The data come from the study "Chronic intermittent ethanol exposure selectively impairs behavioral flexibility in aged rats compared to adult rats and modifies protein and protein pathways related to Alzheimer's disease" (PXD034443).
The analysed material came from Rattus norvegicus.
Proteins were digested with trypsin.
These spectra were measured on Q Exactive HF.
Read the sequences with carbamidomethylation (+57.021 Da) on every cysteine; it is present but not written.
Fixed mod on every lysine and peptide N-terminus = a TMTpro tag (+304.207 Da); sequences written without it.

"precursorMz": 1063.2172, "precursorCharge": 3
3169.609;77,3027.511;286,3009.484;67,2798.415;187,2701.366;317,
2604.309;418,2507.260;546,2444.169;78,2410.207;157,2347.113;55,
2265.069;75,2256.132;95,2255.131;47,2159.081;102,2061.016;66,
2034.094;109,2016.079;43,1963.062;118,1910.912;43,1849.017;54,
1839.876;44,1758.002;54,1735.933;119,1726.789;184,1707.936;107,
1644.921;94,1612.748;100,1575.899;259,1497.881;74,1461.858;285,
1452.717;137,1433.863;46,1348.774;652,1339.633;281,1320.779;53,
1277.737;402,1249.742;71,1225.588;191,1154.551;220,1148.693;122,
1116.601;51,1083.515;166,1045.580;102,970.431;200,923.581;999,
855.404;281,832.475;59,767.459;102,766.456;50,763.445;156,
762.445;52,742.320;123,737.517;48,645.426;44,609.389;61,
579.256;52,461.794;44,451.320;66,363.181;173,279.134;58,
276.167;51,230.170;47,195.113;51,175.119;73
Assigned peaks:
175.119,y1 +R
363.181,y3 +MG
579.256,y5 +TD
742.320,y6 +Y
855.404,y7 +I
970.431,y8 +D
1083.515,y9 +I
1154.551,y10 +A
1225.588,y11 +A
1339.633,y12 +N
1452.717,y13 +L
1612.748,y14 +C
1726.789,y15 +N
1839.876,y16 +I
1910.912,y17 +A
2265.069,y20 +PQE
737.517,b1 +K
923.581,b3 +AD
1148.693,b5 +PQ
1277.737,b6 +E
1348.774,b7 +A
1461.858,b8 +I
1575.899,b9 +N
1735.933,b10 +C
1849.017,b11 +L
1963.062,b12 +N
2034.094,b13 +A
2016.079,b13-18
1249.742,a6
1320.779,a7
1433.863,a8
1707.936,a10
Best candidate: KADPQEAINCLNAAIDIYTDMGR
ID confidence: high
Modified residues: only the fixed ones
From protein: Beta-soluble NSF attachment protein (Napb, P85969)
Protein's organism: Rattus norvegicus
Measured neutral mass: 3186.630 Da